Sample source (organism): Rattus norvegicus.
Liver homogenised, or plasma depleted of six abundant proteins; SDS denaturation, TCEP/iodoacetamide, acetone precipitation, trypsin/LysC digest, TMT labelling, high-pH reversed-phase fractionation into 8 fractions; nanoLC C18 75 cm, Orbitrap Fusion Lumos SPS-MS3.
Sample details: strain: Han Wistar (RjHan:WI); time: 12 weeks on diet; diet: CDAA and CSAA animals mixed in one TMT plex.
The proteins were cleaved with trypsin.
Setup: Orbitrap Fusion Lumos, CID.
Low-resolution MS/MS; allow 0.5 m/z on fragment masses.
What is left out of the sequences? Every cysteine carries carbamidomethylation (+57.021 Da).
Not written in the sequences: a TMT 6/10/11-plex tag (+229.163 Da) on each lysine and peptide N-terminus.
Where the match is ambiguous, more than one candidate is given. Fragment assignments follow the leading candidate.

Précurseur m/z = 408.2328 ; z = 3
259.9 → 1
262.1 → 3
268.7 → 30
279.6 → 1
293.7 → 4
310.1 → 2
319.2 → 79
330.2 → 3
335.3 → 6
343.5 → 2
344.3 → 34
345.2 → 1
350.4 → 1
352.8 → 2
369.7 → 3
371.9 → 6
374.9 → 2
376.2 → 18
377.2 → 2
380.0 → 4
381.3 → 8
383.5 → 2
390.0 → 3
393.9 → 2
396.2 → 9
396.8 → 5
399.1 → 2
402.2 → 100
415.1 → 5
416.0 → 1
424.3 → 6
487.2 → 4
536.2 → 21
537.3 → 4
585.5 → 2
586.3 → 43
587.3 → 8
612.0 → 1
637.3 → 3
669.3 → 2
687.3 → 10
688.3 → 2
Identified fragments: 268.7 y2(2+), 293.7 b4(2+), 319.2 y3(2+), 344.3 b5(2+), 376.2 y1, 377.2 y1 iso1, 424.3 b6(2+), 487.2 b3, 536.2 y2, 537.3 y2 iso1, 586.3 b4, 587.3 b4 iso1, 637.3 y3, 687.3 b5, 688.3 b5 iso1
Interpretation: AEGVTCK [near certain, 99%]
PTMs: only the fixed ones
Molecular formula: C46[13C]8H93N11[15N]2O16S
Calculated mass: 1221.6793 Da
Precursor mass error: -2.2 ppm
Intensity explained: 60%
Bonds covered: 4 of 6
Source protein: Retinol-binding protein 1 (Rbp1, P02696)
Organism: Rattus norvegicus
Residues the ladder does not order: A1-G3